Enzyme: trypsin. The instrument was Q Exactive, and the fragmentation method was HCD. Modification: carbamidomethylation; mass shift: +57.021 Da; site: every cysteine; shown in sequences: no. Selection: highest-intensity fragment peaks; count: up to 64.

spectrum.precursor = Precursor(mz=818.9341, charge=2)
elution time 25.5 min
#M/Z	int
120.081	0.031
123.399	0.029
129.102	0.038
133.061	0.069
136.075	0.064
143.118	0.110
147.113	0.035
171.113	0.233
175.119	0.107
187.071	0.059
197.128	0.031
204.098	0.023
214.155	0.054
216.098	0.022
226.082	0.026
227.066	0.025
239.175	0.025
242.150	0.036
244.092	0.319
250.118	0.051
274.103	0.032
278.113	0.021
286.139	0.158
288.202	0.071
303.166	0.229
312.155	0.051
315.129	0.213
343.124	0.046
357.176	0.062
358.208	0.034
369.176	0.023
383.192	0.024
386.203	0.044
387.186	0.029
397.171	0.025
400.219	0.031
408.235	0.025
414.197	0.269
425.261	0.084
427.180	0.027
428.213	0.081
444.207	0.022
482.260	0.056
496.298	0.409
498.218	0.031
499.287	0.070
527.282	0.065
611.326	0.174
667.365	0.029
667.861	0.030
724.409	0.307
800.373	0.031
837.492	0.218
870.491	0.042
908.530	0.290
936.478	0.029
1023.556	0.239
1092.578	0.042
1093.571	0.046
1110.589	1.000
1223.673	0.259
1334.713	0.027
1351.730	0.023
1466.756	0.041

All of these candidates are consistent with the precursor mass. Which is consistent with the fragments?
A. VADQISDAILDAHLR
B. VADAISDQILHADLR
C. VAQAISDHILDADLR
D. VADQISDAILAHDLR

Option: A; peptide: VADQISDAILDAHLR.

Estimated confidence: 99%
Peak labels:
  1110.59 y(10)
  496.30 y(4)
  244.09 int(DQ)
  724.41 y(6)
  908.53 y(8)
  414.20 b(4)
  1223.67 y(11)
  1023.56 y(9)
  171.11 b(2)
  837.49 y(7)
  315.13 int(ADQ)
  611.33 y(5)
  286.14 b(3)
  143.12 a(2)
  175.12 y(1)
  425.26 y(3)
  428.21 int(ADQI)
  288.20 y(2)
  499.29 a(5)
  527.28 b(5)
  357.18 int(DQI)
  187.07 int(AD)
  214.16 int(QI-CO)
  1093.57 y(10)-NH3
  386.20 a(4)
  1092.58 y(10)-H2O
  1466.76 y(13)
  242.15 int(QI)
  274.10 int(SDA)
  800.37 b(8)
  667.86 y(12)-NH3++
  387.19 int(ISDA)
  667.37 y(12)-H2O++
  1334.71 y(12)-NH3
  408.24 y(3)-NH3
  397.17 b(4)-NH3
  1351.73 y(12)
  216.10 int(DQ-CO)
  444.21 int(DQIS)